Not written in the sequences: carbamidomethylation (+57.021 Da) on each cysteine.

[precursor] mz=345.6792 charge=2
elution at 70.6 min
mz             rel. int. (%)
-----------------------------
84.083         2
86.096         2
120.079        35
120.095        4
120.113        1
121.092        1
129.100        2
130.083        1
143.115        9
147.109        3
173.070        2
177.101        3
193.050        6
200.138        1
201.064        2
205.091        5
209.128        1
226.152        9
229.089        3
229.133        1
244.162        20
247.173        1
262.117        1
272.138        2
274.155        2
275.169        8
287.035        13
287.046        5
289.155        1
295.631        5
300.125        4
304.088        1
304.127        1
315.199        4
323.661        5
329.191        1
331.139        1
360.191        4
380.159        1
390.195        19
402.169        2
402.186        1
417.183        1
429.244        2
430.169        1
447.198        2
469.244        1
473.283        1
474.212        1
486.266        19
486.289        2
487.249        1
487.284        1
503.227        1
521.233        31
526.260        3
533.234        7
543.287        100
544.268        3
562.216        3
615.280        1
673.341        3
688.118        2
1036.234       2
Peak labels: 120.08 imm(F), 177.10 a2, 226.15 y2-H2O, 244.16 y2, 262.12 b3, 315.20 y3, 429.24 y4, 430.17 b5-NH3, 447.20 b5, 469.24 y5-NH3, 486.27 y5, 526.26 y6-NH3, 543.29 y6
Peptide: FGGNAPK (99%)
Modifications: none; Theoretical neutral mass: 689.3497 Da; Precursor neutral mass: 689.344 Da; Stretches of unproven order: P6-K7

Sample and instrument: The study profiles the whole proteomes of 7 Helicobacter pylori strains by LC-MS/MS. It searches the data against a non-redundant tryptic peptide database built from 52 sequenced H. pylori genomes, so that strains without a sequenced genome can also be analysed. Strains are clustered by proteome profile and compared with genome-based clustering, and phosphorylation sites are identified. Protease for the digest: trypsin.